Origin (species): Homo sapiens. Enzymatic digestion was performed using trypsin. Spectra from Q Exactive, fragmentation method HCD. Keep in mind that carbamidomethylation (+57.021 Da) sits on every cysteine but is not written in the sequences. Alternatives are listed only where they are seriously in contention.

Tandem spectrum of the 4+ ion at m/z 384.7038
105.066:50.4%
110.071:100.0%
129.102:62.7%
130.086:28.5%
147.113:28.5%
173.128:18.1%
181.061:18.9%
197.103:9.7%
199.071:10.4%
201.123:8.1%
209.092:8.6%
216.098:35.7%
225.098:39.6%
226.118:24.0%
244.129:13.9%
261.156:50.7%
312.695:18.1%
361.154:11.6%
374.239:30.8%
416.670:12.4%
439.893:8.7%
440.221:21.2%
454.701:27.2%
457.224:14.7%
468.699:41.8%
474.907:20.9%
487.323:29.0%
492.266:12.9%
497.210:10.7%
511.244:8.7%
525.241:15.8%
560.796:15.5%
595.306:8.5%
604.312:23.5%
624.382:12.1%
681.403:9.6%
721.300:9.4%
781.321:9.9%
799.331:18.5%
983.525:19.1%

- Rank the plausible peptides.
  LSQSHSNTGHIINK (almost certain)

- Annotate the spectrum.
  y1 (147.113), y2 (261.156), y3 (374.239), y4 (487.323), y5 (624.382), y5++ (312.695), y6 (681.403), y9 (983.525), y9++ (492.266), y10++ (560.796), y11++ (604.312), y13+++ (474.907), b2 (201.123), b10++ (525.241), y1-H2O (129.102), y1-NH3 (130.086), y2-NH3 (244.129), y11-H2O++ (595.306), a2 (173.128), internal SH-CO (197.103), internal SQ (216.098), internal SH (225.098), Imm-H (110.071)

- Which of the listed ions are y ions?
  y1, y2, y3, y4, y5, y6, y9, y10, y11 and y13.